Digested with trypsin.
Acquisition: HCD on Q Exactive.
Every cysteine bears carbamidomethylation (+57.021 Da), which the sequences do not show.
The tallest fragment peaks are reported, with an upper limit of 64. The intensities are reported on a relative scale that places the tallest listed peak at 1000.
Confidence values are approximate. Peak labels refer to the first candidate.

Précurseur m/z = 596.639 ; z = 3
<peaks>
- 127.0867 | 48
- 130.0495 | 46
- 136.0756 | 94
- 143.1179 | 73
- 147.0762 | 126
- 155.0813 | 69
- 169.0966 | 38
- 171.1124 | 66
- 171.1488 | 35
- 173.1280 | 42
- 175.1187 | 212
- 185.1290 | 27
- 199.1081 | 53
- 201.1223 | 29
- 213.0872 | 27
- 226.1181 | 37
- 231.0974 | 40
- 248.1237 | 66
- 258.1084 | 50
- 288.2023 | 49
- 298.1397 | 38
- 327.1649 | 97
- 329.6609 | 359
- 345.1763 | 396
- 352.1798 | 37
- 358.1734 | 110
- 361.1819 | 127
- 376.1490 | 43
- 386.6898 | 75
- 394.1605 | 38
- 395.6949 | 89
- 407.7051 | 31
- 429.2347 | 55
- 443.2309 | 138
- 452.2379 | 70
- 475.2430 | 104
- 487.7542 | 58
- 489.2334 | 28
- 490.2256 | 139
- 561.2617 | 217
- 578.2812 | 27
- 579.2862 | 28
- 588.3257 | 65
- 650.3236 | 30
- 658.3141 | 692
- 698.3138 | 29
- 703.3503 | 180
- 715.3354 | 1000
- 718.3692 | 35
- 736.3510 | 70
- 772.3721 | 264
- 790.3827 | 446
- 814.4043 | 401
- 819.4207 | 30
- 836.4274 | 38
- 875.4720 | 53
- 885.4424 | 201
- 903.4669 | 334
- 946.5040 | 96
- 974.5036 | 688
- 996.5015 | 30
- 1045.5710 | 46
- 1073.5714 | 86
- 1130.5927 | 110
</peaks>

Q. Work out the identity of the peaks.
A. y1 +R (175.1187), y3 +AD (361.1819), y4 +E (490.2256), y5 +A (561.2617), y6 +P (658.3141), y6^2 (329.6609), y7 +G (715.3354), y7^2 (358.1734), y8 +V (814.4043), y8^2 (407.7051), y9 +A (885.4424), b4 (475.2430), b5 +I (588.3257), b6 +D (703.3503), b6^2 (352.1798), b7 +S (790.3827), b7^2 (395.6949), b8 +L (903.4669), b8^2 (452.2379), b9 +A (974.5036), b9^2 (487.7542), b10 +V (1073.5714), b11 +G (1130.5927), y7-17 (698.3138), b7-18 (772.3721), b7-18^2 (386.6898), a8 (875.4720), a9 (946.5040), a10 (1045.5710), int(GP-28) (127.0867), int(AV-28) (143.1179), int(GP) (155.0813), int(PA) (169.0966), int(AV) (171.1124), int(SL-28) (173.1280), int(LA) (185.1290), int(SL) (201.1223), int(GPA) (226.1181), int(PAE) (298.1397), int(IDSL) (429.2347)

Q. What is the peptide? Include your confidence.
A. RGFNIDSLAVGPAEADR
Confidence: 99%

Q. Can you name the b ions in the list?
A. b4, b5, b6, b7, b8, b9, b10 and b11.